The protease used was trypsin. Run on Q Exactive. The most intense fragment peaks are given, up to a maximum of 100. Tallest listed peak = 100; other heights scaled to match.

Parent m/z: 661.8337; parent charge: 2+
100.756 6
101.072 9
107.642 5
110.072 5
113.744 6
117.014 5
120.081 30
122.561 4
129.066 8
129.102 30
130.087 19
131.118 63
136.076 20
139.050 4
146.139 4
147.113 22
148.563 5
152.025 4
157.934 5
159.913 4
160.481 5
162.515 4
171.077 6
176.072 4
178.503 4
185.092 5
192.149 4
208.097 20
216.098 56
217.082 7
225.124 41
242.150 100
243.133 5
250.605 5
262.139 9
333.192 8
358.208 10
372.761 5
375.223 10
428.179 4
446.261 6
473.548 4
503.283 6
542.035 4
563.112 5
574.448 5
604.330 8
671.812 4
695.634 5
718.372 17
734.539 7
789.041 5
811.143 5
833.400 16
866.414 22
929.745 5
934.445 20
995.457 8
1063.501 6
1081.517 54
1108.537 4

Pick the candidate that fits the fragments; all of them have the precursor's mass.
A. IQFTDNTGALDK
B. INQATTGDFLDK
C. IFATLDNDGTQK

The answer is A. Matching b and y ions: 11 for A, 3 for B and 1 for C.

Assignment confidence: near certain, 99%
Peaks accounted for:
101.072 → Q immonium
120.081 → F immonium
129.066 → internal-GA
129.102 → y1-18
130.087 → y1-17
147.113 → y1
216.098 → internal-NT
217.082 → internal-TD
225.124 → b2-17
242.150 → b2
262.139 → y2
375.223 → y3
446.261 → y4
503.283 → y5
604.330 → y6
718.372 → y7
833.400 → y8
934.445 → y9
1063.501 → y10-18
1081.517 → y10